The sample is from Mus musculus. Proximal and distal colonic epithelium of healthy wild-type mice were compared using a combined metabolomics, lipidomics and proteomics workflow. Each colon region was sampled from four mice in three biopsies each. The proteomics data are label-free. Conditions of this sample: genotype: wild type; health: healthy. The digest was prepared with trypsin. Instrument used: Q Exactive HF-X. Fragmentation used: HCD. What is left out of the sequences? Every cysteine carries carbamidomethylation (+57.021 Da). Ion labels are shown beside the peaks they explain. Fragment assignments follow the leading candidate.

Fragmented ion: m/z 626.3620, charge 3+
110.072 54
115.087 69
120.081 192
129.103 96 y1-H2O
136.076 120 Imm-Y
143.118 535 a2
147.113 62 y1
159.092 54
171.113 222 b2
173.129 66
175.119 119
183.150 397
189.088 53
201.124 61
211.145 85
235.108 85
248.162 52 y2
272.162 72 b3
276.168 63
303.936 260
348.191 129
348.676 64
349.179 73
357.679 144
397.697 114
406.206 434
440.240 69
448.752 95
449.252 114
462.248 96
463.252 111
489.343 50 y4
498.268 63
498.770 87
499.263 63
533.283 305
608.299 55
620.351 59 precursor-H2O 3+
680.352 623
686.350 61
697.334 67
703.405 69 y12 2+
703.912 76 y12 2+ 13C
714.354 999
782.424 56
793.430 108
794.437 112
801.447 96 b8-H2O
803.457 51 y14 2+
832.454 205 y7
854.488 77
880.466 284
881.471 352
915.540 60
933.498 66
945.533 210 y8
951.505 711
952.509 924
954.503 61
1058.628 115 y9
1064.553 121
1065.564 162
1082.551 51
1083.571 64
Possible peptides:
1. GLTSLYALILNNN[+0.9840]KLTK | 35%
2. GLTSLYALILNN[+0.9840]NKLTK | 30%
3. GLTSLYALILN[+0.9840]NNKLTK | 30%
Observed mass: 1876.064 Da